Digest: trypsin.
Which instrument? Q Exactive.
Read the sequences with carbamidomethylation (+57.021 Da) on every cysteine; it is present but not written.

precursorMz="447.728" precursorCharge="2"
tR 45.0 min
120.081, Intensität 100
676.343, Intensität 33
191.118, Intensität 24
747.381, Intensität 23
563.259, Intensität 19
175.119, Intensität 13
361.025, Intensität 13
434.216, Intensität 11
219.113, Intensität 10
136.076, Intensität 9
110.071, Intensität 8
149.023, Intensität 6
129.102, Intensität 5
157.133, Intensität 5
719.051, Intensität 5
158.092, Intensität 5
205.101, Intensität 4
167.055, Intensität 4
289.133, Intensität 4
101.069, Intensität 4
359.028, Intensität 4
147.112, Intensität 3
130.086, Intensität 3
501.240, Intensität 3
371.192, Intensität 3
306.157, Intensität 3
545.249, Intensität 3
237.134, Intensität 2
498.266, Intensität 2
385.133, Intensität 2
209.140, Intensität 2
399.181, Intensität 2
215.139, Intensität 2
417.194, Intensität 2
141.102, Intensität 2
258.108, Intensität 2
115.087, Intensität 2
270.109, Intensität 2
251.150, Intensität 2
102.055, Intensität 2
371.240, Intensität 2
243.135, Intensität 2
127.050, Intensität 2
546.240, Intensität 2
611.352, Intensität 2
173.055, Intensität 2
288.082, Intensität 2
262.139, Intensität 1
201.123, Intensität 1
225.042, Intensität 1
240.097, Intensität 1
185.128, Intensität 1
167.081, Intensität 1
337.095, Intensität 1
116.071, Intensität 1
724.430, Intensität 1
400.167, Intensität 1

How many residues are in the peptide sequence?
Residue count: 7.

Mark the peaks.
175.119: y1 +R; 306.157: y2 +M; 434.216: y3 +Q; 563.259: y4 +E; 676.343: y5 +L; 747.381: y6 +A; 219.113: b2 +FA; 158.092: y1-NH3; 289.133: y2-NH3; 417.194: y3-NH3; 545.249: y4-H2O; 191.118: a2; 157.133: internal-AL-CO; 185.128: internal-AL; 215.139: internal-LE-CO; 240.097: internal-EQ-H2O; 243.135: internal-LE; 258.108: internal-EQ; 371.192: internal-LEQ; 101.069: imm. Q; 102.055: imm. E; 120.081: imm. F

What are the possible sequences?
FALEQMR 99%

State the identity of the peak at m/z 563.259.
That peak, m/z 563.259, is y4: the last 4 residues (EQMR), charge 1+.

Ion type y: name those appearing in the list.
y1, y2, y3, y4, y5 and y6.